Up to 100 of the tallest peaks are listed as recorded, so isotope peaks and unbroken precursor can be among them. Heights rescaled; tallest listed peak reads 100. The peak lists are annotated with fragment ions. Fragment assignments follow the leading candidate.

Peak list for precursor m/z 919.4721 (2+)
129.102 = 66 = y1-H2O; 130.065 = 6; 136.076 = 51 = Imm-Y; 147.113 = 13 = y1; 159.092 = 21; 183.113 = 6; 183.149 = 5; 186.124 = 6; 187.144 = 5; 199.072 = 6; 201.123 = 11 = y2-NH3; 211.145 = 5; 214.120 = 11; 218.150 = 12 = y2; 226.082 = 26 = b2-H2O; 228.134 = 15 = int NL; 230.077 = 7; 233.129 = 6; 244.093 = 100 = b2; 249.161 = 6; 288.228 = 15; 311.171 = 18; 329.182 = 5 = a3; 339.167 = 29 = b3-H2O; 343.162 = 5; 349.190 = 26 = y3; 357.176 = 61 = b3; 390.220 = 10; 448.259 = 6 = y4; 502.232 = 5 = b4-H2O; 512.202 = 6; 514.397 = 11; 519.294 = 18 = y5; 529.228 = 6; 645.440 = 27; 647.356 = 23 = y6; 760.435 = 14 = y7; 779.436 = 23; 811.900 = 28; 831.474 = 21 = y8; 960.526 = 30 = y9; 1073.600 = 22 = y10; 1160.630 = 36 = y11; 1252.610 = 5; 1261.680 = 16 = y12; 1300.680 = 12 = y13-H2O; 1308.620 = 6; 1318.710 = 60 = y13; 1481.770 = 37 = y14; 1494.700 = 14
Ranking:
* ENLYGTSLEAIQAVMAK	high, 99%
Mass error: +0.3 ppm | Explained intensity: 73% | Backbone bonds with an ion: 15 of 16 | From protein: MAGUK p55 subfamily member 3 (Mpp3, O88910) | Location: 459-475 | Protein's organism: Mus musculus | Measured neutral mass: 1836.930 Da

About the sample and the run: The sample under study is from Mus musculus. The sample: material: brain. Proteolysis was carried out with trypsin. The mass spectrometer used for acquisition was Q Exactive.